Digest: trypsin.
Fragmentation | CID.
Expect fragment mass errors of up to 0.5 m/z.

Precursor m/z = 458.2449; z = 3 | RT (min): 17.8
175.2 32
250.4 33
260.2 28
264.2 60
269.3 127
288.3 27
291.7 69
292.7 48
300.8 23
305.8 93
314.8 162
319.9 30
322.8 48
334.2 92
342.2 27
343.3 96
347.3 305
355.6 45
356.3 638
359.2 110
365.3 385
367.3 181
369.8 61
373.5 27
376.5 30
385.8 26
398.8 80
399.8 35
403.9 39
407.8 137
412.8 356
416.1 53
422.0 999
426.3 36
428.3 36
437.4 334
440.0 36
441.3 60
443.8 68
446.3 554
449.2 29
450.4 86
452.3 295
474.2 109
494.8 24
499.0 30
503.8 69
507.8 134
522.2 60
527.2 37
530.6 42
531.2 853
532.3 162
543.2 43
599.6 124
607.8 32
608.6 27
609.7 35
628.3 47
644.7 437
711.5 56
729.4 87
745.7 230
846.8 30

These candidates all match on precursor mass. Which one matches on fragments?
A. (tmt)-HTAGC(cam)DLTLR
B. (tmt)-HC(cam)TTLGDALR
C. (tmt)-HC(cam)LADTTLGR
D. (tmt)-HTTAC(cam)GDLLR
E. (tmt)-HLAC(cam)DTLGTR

(tmt)-HC(cam)TTLGDALR (B).

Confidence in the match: 0.99
Marked peaks: 422.0 is b5++ | 531.2 is y5 | 644.7 is y6 | 365.3 is b4++ | 412.8 is b5-H2O++ | 452.3 is p-H2O+++ | 745.7 is y7 | 367.3 is b1 | 532.3 is y5 isotope | 314.8 is b3++ | 507.8 is b7++ | 359.2 is y3 | 474.2 is y4 | 729.4 is b4 | 450.4 is b6++ | 503.8 is y9++ | 711.5 is b4-H2O | 322.8 is y6++ | 628.3 is b3 | 527.2 is b2 | 175.2 is y1 | 373.5 is y7++ | 288.3 is y2